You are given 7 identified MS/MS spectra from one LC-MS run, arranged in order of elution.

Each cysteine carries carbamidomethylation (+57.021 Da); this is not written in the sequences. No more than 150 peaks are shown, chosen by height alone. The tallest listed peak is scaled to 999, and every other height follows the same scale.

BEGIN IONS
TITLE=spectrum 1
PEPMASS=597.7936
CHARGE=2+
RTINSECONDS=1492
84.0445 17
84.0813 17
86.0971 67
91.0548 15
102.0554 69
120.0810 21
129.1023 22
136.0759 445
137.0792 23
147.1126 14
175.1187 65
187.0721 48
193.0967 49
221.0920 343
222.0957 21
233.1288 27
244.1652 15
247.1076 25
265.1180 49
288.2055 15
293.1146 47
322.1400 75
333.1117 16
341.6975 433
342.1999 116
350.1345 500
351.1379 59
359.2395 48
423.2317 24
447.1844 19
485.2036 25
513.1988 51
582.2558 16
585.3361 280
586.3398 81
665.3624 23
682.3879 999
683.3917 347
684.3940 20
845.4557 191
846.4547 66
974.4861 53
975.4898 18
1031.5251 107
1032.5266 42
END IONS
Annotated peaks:
682.3879,y6
350.1345,b3
136.0759,immonium Y
341.6975,y6 2+
683.3917,y6 M+1
221.0920,b2
585.3361,y5
845.4557,y7
342.1999,y6 2+ M+1
1031.5251,y9
586.3398,y5 M+1
322.1400,a3
102.0554,immonium E
86.0971,immonium L/I
846.4547,y7 M+1
175.1187,y1
351.1379,b3 M+1
974.4861,y8
513.1988,b4
193.0967,a2
265.1180,internal EY-CO
359.2395,y3
187.0721,internal GE
293.1146,internal EY
1032.5266,y9 M+1
485.2036,a4
423.2317,y7 2+
137.0792,immonium Y M+1
665.3624,y6-NH3
222.0957,b2 M+1
684.3940,y6 M+2
447.1844,internal GEYP
975.4898,y8 M+1
84.0445,immonium E-H2O
288.2055,y2
Rank 1: YGEYPPEAIR
Probability correct: 99%
Calculated mass: 1193.5717 Da; Precursor mass error: +0.8 ppm; Bond coverage: 8 of 9; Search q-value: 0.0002

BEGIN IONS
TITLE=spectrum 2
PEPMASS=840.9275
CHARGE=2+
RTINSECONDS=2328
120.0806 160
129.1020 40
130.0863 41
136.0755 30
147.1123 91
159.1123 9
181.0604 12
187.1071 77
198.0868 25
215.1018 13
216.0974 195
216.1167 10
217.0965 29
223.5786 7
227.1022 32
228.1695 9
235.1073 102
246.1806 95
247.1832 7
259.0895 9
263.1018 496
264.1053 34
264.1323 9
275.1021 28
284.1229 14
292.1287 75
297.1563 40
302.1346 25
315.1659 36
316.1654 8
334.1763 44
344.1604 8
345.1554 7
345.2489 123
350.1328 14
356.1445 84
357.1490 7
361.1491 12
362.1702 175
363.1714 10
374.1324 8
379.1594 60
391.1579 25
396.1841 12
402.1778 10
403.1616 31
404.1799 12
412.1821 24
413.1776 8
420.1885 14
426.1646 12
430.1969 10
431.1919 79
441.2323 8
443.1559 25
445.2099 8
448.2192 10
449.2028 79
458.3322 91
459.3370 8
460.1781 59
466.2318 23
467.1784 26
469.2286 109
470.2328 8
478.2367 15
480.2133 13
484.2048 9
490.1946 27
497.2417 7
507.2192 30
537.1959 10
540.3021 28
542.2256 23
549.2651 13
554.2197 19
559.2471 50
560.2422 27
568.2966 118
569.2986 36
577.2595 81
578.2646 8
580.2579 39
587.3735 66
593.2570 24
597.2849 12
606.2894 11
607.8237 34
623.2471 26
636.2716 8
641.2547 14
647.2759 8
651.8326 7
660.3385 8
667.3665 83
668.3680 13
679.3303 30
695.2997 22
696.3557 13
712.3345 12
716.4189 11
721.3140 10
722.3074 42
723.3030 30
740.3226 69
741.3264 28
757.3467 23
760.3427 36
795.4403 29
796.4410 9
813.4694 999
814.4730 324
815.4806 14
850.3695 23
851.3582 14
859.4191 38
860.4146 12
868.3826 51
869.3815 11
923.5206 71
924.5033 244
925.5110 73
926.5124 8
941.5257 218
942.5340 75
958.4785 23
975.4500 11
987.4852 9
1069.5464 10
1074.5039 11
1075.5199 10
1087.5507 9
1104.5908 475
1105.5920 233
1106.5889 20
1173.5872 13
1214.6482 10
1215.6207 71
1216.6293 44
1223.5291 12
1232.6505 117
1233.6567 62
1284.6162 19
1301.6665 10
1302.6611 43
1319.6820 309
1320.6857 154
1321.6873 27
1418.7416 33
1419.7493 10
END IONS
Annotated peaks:
813.4694,y7
263.1018,b2
1104.5908,y9
814.4730,y7 M+1
1319.6820,y11
924.5033,y8-NH3
1105.5920,y9 M+1
941.5257,y8
216.0974,internal SQ
362.1702,b3
120.0806,immonium F
1320.6857,y11 M+1
345.2489,y3
568.2966,internal PEEIV
1232.6505,y10
469.2286,internal PEEI
235.1073,a2
246.1806,y2
458.3322,y4
147.1123,y1
356.1445,internal PEE
667.3665,internal PEEIVV
577.2595,b5
431.1919,b4-H2O
449.2028,b4
187.1071,internal VS
292.1287,internal QY
942.5340,y8 M+1
925.5110,y8-NH3 M+1
1215.6207,y10-NH3
923.5206,y8-H2O
740.3226,b6
587.3735,y5
1233.6567,y10 M+1
379.1594,internal SQY
868.3826,b7
559.2471,b5-H2O
1216.6293,y10-NH3 M+1
334.1763,a3
1302.6611,y11-NH3
722.3074,b6-H2O
130.0863,y1-NH3
297.1563,internal VSQ-H2O
129.1020,y1-H2O
315.1659,internal VSQ
569.2986,internal PEEIV M+1
264.1053,b2 M+1
607.8237,y10-H2O 2+
1418.7416,y12
227.1022,internal PE
136.0755,immonium Y
507.2192,internal SQYQ
741.3264,b6 M+1
1321.6873,y11 M+2
198.0868,internal SQ-H2O
302.1346,internal DVS
850.3695,b7-H2O
1106.5889,y9 M+2
284.1229,internal DVS-H2O
420.1885,internal QYQ
851.3582,b7-NH3
815.4806,y7 M+2
215.1018,internal DV
549.2651,a5
668.3680,internal PEEIVV M+1
361.1491,internal SQY-H2O
1223.5291,b10
716.4189,y6
869.3815,b7 M+1
1214.6482,y10-H2O
363.1714,b3 M+1
1301.6665,y11-H2O
1419.7493,y12 M+1
259.0895,internal EE
264.1323,internal QY-CO
484.2048,internal QPEE
228.1695,y2-H2O
159.1123,internal VS-CO
578.2646,b5 M+1
926.5124,y8-NH3 M+2
344.1604,b3-H2O
470.2328,internal PEEI M+1
660.3385,y11 2+
459.3370,y4 M+1
651.8326,y11-NH3 2+
247.1832,y2 M+1
357.1490,internal PEE M+1
Rank 1: FDVSQYQPEEIVVK
Probability correct: 99%
Calculated mass: 1679.8407 Da; Precursor mass error: -0.1 ppm; Bond coverage: 12 of 13; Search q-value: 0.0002

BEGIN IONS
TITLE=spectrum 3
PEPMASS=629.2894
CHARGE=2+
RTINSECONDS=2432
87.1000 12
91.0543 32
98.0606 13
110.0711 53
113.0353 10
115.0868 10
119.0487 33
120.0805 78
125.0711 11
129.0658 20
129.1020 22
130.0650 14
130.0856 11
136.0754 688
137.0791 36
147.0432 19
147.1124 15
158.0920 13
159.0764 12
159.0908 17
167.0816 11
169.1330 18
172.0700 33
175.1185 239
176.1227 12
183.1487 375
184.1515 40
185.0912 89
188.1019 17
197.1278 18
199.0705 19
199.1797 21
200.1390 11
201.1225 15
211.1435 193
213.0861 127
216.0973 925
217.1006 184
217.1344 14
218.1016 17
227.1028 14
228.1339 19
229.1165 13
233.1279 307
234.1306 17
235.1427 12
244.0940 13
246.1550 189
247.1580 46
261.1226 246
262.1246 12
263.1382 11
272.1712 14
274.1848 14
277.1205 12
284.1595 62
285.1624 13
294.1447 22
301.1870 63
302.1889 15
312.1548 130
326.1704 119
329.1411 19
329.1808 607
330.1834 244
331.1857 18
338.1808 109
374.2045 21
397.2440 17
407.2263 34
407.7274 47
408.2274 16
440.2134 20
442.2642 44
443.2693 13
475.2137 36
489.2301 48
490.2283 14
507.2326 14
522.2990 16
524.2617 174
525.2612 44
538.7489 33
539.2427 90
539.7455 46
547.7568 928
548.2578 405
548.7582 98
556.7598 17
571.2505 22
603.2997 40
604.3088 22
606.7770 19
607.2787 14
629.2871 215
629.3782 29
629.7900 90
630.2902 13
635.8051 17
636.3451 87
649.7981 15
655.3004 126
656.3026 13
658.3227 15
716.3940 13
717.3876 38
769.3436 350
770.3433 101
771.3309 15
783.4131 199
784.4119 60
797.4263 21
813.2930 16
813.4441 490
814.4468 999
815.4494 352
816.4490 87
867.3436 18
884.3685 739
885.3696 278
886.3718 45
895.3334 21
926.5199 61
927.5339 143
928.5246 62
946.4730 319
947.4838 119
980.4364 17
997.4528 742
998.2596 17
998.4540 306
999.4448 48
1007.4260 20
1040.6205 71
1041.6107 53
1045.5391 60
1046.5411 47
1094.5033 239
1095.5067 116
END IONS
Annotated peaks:
547.7568,y8 2+
997.4528,y7
884.3685,y6
136.0754,immonium Y
548.2578,y8 2+ M+1
183.1487,internal PL-CO
769.3436,y5
233.1279,a2
998.4540,y7 M+1
885.3696,y6 M+1
261.1226,b2
1094.5033,y8
175.1185,y1
629.2871,p 2+
211.1435,internal PL
524.2617,y3
655.3004,y4
326.1704,internal PLD
1095.5067,y8 M+1
338.1808,y2
770.3433,y5 M+1
548.7582,y8 2+ M+2
629.7900,p 2+ M+1
539.2427,y8-NH3 2+
489.2301,b4
539.7455,y8-NH3 2+ M+1
886.3718,y6 M+2
525.2612,y3 M+1
184.1515,internal PL-CO M+1
137.0791,immonium Y M+1
538.7489,y8-H2O 2+
571.2505,internal PLDNM
374.2045,b3
440.2134,internal PLDN
867.3436,y6-NH3
234.1306,a2 M+1
159.0908,immonium W
201.1225,internal LD-CO
507.2326,y3-NH3
630.2902,p 2+ M+2
158.0920,y1-NH3
656.3026,y4 M+1
229.1165,internal LD
176.1227,y1 M+1
262.1246,b2 M+1
Rank 1: YPLDNMWYR
Probability correct: 99%
Calculated mass: 1256.5648 Da; Precursor mass error: -0.5 ppm; Bond coverage: 8 of 8; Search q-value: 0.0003
Likely interfering peptide: TNIIPIIEDAR, charge 2, m/z 627.86; its peaks: b2 216.0973, y2 246.1550, b3 329.1808, b4 442.2642, y6 716.3940, y7 813.4441

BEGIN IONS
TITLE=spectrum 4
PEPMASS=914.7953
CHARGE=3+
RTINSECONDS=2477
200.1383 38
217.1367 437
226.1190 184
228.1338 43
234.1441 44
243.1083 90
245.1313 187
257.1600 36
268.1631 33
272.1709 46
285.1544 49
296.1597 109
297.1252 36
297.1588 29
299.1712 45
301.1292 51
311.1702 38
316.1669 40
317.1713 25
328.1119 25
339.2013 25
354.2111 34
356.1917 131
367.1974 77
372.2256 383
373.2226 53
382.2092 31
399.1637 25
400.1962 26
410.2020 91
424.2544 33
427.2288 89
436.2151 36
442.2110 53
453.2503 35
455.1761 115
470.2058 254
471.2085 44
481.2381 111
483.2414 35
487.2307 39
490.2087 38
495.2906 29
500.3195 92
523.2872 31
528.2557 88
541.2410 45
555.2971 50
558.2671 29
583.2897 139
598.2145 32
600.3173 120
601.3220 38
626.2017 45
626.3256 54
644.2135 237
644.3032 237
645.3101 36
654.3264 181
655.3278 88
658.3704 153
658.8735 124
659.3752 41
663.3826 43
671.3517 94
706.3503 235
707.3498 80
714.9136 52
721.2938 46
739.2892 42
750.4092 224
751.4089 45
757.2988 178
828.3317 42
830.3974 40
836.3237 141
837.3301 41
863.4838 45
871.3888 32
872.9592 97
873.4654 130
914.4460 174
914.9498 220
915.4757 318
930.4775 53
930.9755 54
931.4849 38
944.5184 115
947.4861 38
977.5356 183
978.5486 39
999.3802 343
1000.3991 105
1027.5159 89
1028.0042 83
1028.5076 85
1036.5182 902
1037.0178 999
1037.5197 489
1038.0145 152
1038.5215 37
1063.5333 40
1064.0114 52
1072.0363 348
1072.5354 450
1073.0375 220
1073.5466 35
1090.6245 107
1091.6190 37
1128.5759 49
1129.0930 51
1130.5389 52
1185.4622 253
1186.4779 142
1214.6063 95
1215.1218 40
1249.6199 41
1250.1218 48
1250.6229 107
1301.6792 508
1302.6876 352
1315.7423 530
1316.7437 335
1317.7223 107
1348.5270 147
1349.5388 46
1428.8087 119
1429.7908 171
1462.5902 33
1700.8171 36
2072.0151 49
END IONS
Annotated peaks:
1037.0178,y19 2+ M+1
1036.5182,y19 2+
1315.7423,y11
1037.5197,y19 2+ M+2
1072.5354,y20 2+ M+1
217.1367,a2
372.2256,y3
1072.0363,y20 2+
1316.7437,y11 M+1
470.2058,b5-NH3
750.4092,y6
1073.0375,y20 2+ M+2
245.1313,b2
226.1190,internal PQ
977.5356,y8
654.3264,b7-NH3
658.3704,y11 2+
1038.0145,y19 2+ M+3
583.2897,b6-NH3
356.1917,internal QLN
873.4654,y16 2+ M+1
658.8735,y11 2+ M+1
600.3173,b6
1428.8087,y12
1090.6245,y9
1250.6229,y24 2+ M+2
872.9592,y16 2+
671.3517,b7
500.3195,y4
243.1083,internal AGN
1027.5159,y19-H2O 2+
655.3278,b7-NH3 M+1
1028.5076,y19-NH3 2+ M+1
1028.0042,y19-NH3 2+
367.1974,y6-NH3 2+
930.9755,y17 2+ M+1
930.4775,y17 2+
714.9136,y12 2+
1128.5759,y21 2+
2072.0151,y19
285.1544,internal GNL
1250.1218,y24 2+ M+1
299.1712,internal NLA
863.4838,y7
751.4089,y6 M+1
471.2085,b5-NH3 M+1
228.1338,internal NL
663.3826,y5
659.3752,y11 2+ M+2
1249.6199,y24 2+
316.1669,b3
1063.5333,y20-NH3 2+
487.2307,b5
200.1383,internal NL-CO
601.3220,b6 M+1
931.4849,y17 2+ M+2
1091.6190,y9 M+1
257.1600,y2-H2O
1073.5466,y20 2+ M+3
354.2111,y3-H2O
328.1119,internal PDD
339.2013,internal LPQ
Rank 1: MLAGNLAPDDGSGDLPQLNISYKPQK
Probability correct: 99%
Calculated mass: 2741.3694 Da; Precursor mass error: -2.0 ppm; Bond coverage: 16 of 25; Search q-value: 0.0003

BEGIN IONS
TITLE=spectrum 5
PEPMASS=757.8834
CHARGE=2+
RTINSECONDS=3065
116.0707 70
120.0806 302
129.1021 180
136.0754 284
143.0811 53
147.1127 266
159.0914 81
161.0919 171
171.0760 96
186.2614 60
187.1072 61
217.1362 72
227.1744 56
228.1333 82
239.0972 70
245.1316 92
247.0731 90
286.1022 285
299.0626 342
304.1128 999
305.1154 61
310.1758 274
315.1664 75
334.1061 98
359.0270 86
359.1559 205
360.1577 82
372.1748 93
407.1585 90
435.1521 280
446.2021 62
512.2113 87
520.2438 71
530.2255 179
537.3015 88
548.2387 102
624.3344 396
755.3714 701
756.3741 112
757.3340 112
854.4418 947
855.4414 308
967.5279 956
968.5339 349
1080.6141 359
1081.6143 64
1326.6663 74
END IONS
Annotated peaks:
304.1128,b3
967.5279,y8
854.4418,y7
755.3714,y6
624.3344,y5
1080.6141,y9
968.5339,y8 M+1
855.4414,y7 M+1
286.1022,b3-H2O
136.0754,immonium Y
435.1521,b4
310.1758,y2
147.1127,y1
129.1021,y1-H2O
530.2255,b5-H2O
161.0919,a2
756.3741,y6 M+1
548.2387,b5
334.1061,internal SDM
171.0760,b2-H2O
245.1316,internal ML
247.0731,internal DM
407.1585,a4
537.3015,y4
228.1333,internal NL
360.1577,internal DML
315.1664,internal SNL
1326.6663,y11
217.1362,internal ML-CO
520.2438,a5
1081.6143,y9 M+1
305.1154,b3 M+1
227.1744,internal LL
Rank 1: TSDMLLVMSNLYK
Probability correct: 99%
Calculated mass: 1513.7520 Da; Precursor mass error: +0.1 ppm; Bond coverage: 10 of 12; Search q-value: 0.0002

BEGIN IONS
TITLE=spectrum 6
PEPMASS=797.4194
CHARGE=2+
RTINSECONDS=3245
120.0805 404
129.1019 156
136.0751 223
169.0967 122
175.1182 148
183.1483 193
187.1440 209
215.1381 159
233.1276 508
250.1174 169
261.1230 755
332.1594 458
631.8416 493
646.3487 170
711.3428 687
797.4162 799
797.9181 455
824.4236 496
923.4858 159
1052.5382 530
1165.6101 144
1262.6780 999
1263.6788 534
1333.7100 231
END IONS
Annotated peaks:
1262.6780,y10
797.4162,p 2+
261.1230,b2
711.3428,y5
1263.6788,y10 M+1
1052.5382,y8
233.1276,a2
824.4236,y6
631.8416,y10 2+
332.1594,b3
797.9181,p 2+ M+1
120.0805,immonium F
1333.7100,y11
136.0751,immonium Y
923.4858,y7
175.1182,y1
1165.6101,y9
169.0967,internal PA
Rank 1: YPAPLEVLPYFER
Probability correct: 99%
Calculated mass: 1592.8239 Da; Precursor mass error: +0.2 ppm; Bond coverage: 8 of 12; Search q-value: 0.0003

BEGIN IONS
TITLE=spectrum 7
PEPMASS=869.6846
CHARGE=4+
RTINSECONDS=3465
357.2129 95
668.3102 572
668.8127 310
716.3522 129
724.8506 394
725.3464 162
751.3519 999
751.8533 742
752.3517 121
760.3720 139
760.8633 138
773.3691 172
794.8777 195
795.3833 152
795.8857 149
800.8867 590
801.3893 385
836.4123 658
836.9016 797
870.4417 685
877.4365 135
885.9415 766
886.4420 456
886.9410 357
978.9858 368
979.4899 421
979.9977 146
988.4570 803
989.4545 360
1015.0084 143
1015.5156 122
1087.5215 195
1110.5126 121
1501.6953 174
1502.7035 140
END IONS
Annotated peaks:
751.3519,y14 2+
988.4570,y9
885.9415,y17 2+
751.8533,y14 2+ M+1
836.4123,y16 2+
800.8867,y15 2+
668.3102,b12 2+
886.4420,y17 2+ M+1
979.4899,y19 2+ M+1
724.8506,b13 2+
801.3893,y15 2+ M+1
978.9858,y19 2+
989.4545,y9 M+1
886.9410,y17 2+ M+2
668.8127,b12 2+ M+1
794.8777,b15-H2O 2+
1087.5215,y10
1501.6953,y14
773.3691,y7
725.3464,b13 2+ M+1
795.3833,b15-H2O 2+ M+1
795.8857,b15-H2O 2+ M+2
979.9977,y19 2+ M+2
1502.7035,y14 M+1
760.3720,b14 2+
877.4365,y17-NH3 2+
716.3522,y6
1110.5126,b10
752.3517,y14 2+ M+2
357.2129,internal ASVV
Rank 1: ALENEISSHEPQLASVVAVGEDLVSQGHFGAER
Probability correct: 90%
Calculated mass: 3474.7015 Da; Precursor mass error: +2.2 ppm; Bond coverage: 12 of 32; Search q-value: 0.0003

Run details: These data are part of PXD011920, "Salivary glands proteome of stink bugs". Sample conditions: material: salivary glands (mature females); extract: soluble protein, trypsin digest. Protease used: trypsin. Which instrument? Q Exactive Plus.